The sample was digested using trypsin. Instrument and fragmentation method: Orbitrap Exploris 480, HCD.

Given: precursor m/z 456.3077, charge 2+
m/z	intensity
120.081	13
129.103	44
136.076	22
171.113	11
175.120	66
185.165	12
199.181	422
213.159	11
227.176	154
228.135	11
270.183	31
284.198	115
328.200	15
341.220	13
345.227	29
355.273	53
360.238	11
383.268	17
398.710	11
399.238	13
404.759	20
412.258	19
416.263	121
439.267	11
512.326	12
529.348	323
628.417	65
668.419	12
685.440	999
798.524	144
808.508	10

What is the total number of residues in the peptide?
It has 9 residues.

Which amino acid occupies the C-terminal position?
R (arginine).

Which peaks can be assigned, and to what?
y1 at 175.12, y3 at 345.23, y4 at 416.26, y5 at 529.35, y6 at 628.42, y7 at 685.44, y8 at 798.52, b2 at 227.18, b3 at 284.20, b4 at 383.27, y3-NH3 at 328.20, y4-NH3 at 399.24, y5-NH3 at 512.33, y7-NH3 at 668.42, a2 at 199.18, a4 at 355.27, internal LG at 171.11, internal VL-CO at 185.17, internal VL at 213.16, internal LGV at 270.18, internal GVLA at 341.22

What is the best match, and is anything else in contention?
1. LLGVLAAVR | very high, 99%

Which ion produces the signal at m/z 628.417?
The signal at m/z 628.417 is annotated y6: the last 6 residues (VLAAVR), charge 1+.

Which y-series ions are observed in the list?
y1, y3, y4, y5, y6, y7 and y8.